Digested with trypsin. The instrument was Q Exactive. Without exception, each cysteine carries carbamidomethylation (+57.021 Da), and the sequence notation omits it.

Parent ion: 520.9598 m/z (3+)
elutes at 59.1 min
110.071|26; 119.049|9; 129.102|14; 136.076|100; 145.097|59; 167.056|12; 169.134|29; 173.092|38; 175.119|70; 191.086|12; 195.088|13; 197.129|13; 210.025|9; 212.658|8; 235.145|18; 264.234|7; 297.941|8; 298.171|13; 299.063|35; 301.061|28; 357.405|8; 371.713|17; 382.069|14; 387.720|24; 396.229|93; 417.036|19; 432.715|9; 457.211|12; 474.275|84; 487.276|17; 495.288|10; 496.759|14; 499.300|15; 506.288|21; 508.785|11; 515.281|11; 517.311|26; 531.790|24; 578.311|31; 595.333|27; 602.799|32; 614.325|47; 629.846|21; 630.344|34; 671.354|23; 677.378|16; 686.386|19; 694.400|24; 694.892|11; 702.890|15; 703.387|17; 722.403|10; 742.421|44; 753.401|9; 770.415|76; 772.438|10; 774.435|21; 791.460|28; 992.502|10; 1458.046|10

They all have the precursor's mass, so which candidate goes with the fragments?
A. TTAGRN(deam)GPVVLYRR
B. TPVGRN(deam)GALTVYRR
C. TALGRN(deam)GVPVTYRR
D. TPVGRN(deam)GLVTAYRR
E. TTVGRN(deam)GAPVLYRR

Answer C: TALGRN(deam)GVPVTYRR. b and y ion matches: 1 for A, 3 for B, 14 for C, 2 for D and 2 for E.

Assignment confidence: 0.99
Identified fragments:
imm Y: 136.076
a2: 145.097
VP-CO internal: 169.134
b2: 173.092
y1: 175.119
VP internal: 197.129
y4^2: 298.171
y6-NH3^2: 387.720
y6^2: 396.229
y8^2: 474.275
y13^3: 487.276
b5: 499.300
prec-NH3^3: 515.281
y9^2: 531.790
y4-NH3: 578.311
y4: 595.333
b6: 614.325
y11-NH3^2: 629.846
b7: 671.354
y5-NH3: 677.378
y12-NH3^2: 686.386
y5: 694.400
y12^2: 694.892
a8: 742.421
b8-NH3: 753.401
b8: 770.415
y6-NH3: 774.435
y6: 791.460